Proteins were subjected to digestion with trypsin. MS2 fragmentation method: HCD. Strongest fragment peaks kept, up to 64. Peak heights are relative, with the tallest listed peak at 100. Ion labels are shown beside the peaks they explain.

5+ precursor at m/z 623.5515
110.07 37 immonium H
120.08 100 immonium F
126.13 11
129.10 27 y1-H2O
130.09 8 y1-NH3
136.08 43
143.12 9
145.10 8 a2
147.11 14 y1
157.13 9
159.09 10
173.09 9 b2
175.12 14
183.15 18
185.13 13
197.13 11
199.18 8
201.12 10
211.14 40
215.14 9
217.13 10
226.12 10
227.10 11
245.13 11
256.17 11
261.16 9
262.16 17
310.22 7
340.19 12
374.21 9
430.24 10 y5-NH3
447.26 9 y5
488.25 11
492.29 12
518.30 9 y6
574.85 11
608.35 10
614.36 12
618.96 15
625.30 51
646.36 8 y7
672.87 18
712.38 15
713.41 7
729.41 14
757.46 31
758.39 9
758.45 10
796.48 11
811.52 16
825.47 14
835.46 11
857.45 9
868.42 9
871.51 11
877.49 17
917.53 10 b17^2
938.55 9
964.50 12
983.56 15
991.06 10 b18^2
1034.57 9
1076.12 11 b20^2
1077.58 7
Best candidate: ATLQLAEIKHARLAM(ox)VAFLGFAVQAAATGK
Assignment confidence: highly likely, 90%
Chemical formula: C141H233N39O38S
Precursor mass error: -0.3 ppm
Explained intensity: 28%
Cleavages seen: 8 of 29
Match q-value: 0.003
Observed mass: 3112.721 Da
Residues the ladder does not order: A1-T2, L3-A17, L19-G20, F21-V23, A26-G29